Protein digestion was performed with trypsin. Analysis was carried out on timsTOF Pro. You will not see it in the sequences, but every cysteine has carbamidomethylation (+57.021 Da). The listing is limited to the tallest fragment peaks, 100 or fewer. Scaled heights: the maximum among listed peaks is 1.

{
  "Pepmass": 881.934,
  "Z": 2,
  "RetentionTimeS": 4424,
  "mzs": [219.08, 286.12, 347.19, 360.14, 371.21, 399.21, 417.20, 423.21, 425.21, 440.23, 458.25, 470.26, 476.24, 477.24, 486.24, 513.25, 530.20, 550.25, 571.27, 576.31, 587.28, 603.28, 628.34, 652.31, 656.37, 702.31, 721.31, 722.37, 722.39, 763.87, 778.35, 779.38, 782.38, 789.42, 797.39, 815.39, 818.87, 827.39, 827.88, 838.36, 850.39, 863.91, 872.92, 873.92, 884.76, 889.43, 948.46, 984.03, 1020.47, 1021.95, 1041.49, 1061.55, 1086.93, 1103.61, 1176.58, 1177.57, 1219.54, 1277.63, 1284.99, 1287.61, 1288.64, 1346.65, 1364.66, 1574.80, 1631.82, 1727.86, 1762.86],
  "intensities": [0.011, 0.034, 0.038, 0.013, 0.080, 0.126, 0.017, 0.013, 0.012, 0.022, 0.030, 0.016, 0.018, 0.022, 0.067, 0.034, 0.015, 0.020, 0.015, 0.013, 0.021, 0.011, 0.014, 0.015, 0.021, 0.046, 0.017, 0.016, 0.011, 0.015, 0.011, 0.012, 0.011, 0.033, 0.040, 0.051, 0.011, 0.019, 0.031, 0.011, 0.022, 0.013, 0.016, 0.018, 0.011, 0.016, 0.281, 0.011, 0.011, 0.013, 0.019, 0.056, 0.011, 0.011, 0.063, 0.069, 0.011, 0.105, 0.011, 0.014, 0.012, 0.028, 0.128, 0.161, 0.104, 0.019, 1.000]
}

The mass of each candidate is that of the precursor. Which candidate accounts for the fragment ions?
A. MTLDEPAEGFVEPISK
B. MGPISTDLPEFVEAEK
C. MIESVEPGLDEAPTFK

B, peptide MGPISTDLPEFVEAEK.

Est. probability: 0.99
What each peak is:
mz,ion
347.19,y_3
476.24,y_4
722.37,y_6
948.46,y_8
1061.55,y_9
1176.58,y_10
1277.63,y_11
1364.66,y_12
1574.80,y_14
1631.82,y_15
286.12,b_3
399.21,b_4
486.24,b_5
587.28,b_6
702.31,b_7
815.39,b_8
1041.49,b_10
1287.61,b_12
1346.65,y_12-H2O
779.38,y_14-NH3++
797.39,b_8-H2O
458.25,a_5
872.92,p-H2O++
1762.86,p
417.20,int(ISTD)